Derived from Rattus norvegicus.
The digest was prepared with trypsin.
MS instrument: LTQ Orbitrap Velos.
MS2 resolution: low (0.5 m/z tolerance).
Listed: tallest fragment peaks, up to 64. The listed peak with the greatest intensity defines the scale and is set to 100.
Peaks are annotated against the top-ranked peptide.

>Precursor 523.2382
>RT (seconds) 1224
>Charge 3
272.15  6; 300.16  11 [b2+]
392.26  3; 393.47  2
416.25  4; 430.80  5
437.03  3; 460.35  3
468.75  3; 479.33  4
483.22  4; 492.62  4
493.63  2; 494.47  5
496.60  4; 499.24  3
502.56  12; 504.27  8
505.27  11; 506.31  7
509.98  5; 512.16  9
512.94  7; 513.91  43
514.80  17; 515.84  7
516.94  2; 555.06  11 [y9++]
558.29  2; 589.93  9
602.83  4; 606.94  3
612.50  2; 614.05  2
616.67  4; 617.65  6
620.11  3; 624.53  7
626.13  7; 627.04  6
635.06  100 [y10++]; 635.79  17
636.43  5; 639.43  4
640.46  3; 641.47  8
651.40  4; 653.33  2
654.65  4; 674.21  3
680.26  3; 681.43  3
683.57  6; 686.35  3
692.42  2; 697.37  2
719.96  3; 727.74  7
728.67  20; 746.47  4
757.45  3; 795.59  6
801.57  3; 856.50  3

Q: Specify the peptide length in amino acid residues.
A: It has 12 residues.

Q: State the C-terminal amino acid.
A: Lysine, symbol K.

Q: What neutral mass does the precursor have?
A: A neutral mass of 1566.693 Da follows from (m/z − 1.00728) × 3.

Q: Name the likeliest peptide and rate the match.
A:
- LWC(+57.02)TFHDQSM(+15.99)VK, 90%

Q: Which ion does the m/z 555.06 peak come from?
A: m/z: 555.06 | Ion: y9++ | Description: the last 9 residues (TFHDQSMVK), charge 2+